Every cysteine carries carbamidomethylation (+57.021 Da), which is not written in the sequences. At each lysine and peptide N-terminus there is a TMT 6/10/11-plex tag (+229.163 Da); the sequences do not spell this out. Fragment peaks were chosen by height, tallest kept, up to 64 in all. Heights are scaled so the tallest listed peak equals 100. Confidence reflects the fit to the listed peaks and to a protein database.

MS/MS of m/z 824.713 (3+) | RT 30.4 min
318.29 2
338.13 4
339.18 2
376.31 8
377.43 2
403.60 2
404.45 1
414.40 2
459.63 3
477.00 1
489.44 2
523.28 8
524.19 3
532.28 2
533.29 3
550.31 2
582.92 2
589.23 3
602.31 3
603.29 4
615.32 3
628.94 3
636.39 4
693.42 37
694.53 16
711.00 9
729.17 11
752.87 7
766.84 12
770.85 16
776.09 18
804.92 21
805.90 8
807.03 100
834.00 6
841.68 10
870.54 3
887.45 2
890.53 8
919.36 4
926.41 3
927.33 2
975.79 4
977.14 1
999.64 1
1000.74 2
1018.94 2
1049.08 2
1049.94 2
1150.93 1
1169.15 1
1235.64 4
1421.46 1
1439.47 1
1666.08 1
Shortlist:
- SSGAGGGS[+79.9663]GS[+79.9663]GGSGSGGLIGLM[+15.9949]K (unlikely)
- SSGAGGGS[+79.9663]GSGGSGS[+79.9663]GGLIGLM[+15.9949]K (unlikely)
- SSGAGGGS[+79.9663]GSGGS[+79.9663]GSGGLIGLM[+15.9949]K (unlikely)
The site of the modification is ambiguous.
Protein match: E3 ubiquitin-protein ligase CBL (CBL, P22681)
Taxon: Homo sapiens
Peak labels (top candidate):
* 693.42 = y4
* 694.53 = y4 isotope
* 841.68 = b19-H3PO4++
* 523.28 = y2
* 376.31 = y1
* 890.53 = b19++
* 752.87 = y15-H3PO4++
* 834.00 = b18++
* 919.36 = b20++
* 636.39 = y3
* 926.41 = b21-H3PO4++
* 524.19 = y2 isotope
* 1049.08 = b22++
* 532.28 = b4
* 377.43 = y1 isotope
* 1439.47 = b15

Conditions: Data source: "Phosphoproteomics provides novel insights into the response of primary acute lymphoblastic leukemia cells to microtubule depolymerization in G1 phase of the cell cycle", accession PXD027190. Organism(s): Homo sapiens. Conditions of this sample: strain: ALL-5 primary acute lymphoblastic leukemia cells; material: cells (G1 phase, elutriated); health: acute lymphoblastic leukemia; medium: Iscove's Modified Dulbecco's Medium with supplements; extract: phosphopeptide enriched (TiO2 and Fe-NTA). For digestion, trypsin was used. The instrument was Orbitrap Fusion Lumos. Fragment m/z values are accurate only to about 0.5.